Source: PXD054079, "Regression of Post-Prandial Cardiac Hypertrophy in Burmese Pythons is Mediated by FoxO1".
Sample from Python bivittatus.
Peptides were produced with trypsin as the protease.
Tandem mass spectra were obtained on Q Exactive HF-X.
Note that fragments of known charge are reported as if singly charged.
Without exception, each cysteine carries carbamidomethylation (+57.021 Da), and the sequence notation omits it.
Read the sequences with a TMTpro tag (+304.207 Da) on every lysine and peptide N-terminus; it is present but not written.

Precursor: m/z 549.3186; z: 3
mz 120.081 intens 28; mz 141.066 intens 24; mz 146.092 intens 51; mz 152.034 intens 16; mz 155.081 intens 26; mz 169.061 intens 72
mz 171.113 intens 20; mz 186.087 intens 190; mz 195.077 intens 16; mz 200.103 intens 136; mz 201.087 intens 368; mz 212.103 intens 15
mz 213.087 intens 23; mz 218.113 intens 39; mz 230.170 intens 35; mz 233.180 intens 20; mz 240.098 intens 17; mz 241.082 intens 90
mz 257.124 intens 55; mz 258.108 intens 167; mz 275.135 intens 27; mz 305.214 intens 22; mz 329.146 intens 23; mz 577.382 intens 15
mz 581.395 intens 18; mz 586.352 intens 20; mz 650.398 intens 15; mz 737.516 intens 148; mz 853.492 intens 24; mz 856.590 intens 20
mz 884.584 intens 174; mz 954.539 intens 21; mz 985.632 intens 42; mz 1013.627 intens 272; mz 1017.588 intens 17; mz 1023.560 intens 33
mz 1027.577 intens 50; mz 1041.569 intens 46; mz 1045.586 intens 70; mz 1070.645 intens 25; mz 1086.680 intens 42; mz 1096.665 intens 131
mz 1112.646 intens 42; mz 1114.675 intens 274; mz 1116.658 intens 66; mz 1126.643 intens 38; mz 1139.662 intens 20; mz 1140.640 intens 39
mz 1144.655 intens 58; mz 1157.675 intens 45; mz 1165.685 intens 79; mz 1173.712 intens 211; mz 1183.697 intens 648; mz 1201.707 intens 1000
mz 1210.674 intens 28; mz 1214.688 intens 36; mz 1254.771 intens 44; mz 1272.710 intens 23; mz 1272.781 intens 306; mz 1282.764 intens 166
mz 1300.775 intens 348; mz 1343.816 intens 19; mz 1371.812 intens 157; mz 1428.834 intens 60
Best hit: KFETSVAGQA
Estimated probability: 0.99
Chemical formula: C61[13C]14H122N14[15N]4O22; Intensity explained: 80%; Cleavages seen: 8 of 9; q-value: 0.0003; Protein match: Troponin I, cardiac muscle (TNNI3, A0A9F2WJI2); Residues: 240-249; Organism: Python bivittatus; Measured neutral mass: 1644.934 Da; Order not shown by the fragments: Q9-A10
Ions assigned: 218.113 = y2 +QA; 275.135 = y3 +G; 737.516 = b1 +K; 884.584 = b2 +F; 1013.627 = b3 +E; 1114.675 = b4 +T; 1201.707 = b5 +S; 1300.775 = b6 +V; 1371.812 = b7 +A; 1428.834 = b8 +G; 200.103 = y2-H2O; 201.087 = y2-NH3; 257.124 = y3-H2O; 258.108 = y3-NH3; 329.146 = y4-NH3; 1096.665 = b4-H2O; 1183.697 = b5-H2O; 1282.764 = b6-H2O; 856.590 = a2; 985.632 = a3; 1086.680 = a4; 1173.712 = a5; 1272.781 = a6; 1343.816 = a7; 171.113 = int. VA; 186.087 = int. GQ; 120.081 = F immonium; 305.214 = cleaved tag